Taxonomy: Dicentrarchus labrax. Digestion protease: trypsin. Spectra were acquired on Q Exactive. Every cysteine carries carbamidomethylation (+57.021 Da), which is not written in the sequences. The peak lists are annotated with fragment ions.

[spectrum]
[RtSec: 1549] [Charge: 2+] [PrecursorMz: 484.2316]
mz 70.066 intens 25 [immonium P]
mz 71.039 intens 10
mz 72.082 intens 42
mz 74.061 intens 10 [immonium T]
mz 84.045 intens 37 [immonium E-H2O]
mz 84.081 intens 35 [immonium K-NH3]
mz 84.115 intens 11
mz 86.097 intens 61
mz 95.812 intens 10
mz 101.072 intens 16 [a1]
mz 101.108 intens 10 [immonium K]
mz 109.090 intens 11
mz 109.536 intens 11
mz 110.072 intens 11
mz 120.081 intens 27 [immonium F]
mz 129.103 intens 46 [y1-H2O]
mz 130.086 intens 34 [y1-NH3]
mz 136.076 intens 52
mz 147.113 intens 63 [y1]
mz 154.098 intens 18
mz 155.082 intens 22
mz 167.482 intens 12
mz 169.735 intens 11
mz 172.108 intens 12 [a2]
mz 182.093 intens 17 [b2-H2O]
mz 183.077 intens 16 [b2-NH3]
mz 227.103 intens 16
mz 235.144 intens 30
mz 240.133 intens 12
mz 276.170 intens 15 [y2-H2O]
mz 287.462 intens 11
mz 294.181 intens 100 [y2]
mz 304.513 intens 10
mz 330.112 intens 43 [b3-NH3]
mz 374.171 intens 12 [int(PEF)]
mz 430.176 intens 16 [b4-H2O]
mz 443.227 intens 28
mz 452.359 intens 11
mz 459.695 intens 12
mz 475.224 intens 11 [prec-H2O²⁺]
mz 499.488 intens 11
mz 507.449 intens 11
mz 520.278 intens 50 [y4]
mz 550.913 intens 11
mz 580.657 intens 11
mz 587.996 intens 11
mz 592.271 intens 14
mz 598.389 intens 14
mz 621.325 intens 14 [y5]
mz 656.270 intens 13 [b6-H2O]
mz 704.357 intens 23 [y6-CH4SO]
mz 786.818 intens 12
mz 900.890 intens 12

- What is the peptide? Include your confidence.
  1. QAM(+15.99)TPEFK (confidence 99%)

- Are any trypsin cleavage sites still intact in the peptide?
  No.

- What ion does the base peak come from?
  What appears at m/z 294.181 is y2, namely the last 2 residues (FK), charge 1+.

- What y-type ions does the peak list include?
  y1, y2, y4 and y5.

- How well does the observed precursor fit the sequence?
  From the calculated m/z, 484.2313, an error of +0.6 ppm follows.